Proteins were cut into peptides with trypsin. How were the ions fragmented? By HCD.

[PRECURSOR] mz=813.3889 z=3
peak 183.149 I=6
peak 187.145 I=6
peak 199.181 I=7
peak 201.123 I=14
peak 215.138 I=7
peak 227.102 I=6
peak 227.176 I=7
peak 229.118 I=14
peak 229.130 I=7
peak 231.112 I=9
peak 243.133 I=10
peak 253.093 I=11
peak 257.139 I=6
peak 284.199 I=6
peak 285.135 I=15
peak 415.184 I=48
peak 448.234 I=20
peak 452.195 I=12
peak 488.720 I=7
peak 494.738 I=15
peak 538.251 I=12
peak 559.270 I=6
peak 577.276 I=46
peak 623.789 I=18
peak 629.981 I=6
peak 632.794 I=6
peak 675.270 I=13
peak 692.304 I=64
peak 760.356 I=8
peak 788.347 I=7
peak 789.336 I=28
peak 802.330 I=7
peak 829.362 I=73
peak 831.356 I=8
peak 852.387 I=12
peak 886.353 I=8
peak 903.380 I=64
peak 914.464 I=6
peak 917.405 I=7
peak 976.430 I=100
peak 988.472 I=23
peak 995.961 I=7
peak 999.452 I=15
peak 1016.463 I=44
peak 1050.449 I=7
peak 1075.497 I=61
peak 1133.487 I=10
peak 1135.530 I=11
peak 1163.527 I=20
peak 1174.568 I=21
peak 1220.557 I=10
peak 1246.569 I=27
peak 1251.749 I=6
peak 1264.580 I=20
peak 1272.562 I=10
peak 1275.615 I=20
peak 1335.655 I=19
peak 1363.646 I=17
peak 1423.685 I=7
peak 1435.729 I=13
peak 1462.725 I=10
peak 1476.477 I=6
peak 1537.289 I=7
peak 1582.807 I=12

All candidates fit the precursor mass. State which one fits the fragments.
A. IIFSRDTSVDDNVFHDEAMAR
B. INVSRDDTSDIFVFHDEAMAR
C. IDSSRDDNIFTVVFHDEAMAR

Answer: C
Matched b and y ions by option: 13 for A, 15 for B and 22 for C.

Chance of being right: 99%
Assignments:
448.23	y4
577.28	y5
692.30	y6
829.36	y7
415.18	y7++
976.43	y8
488.72	y8++
1075.50	y9
538.25	y9++
1174.57	y10
1275.62	y11
229.12	b2
789.34	b7
903.38	b8
452.20	b8++
1016.46	b9
1163.53	b10
1264.58	b11
632.79	b11++
1363.65	b12
1462.73	b13
995.96	b17++
229.13	y2-NH3
559.27	y5-H2O
675.27	y6-NH3
886.35	b8-NH3
1246.57	b11-H2O
623.79	b11-H2O++
201.12	a2
988.47	a9
1135.53	a10
1335.66	a12
253.09	HD internal
257.14	FH-CO internal
285.14	FH internal